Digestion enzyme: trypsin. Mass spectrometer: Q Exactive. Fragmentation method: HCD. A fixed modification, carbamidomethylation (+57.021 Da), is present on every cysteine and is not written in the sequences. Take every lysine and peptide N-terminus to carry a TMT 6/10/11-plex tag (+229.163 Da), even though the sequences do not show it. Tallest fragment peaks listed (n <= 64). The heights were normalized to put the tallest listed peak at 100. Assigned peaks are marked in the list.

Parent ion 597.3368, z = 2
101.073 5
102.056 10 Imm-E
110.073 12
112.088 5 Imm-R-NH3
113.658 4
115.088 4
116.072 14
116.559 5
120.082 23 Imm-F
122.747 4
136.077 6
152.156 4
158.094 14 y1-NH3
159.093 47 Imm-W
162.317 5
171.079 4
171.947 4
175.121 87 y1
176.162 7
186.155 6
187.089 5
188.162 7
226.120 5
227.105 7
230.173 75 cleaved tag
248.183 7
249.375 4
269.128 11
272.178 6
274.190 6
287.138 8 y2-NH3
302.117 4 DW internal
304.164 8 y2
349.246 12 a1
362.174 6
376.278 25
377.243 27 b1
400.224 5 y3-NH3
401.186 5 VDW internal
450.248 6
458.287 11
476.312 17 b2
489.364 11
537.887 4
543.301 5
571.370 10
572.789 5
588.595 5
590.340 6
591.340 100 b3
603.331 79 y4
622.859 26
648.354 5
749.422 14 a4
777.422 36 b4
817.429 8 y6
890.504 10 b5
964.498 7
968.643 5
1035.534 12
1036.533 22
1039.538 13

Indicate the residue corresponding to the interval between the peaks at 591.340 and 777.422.
The separation is 186.082, consistent with tryptophan (W) at residue mass 186.079.

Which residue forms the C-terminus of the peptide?
Arginine, symbol R.

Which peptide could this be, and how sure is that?
FVDWIER
Estimated confidence: very strong, 99%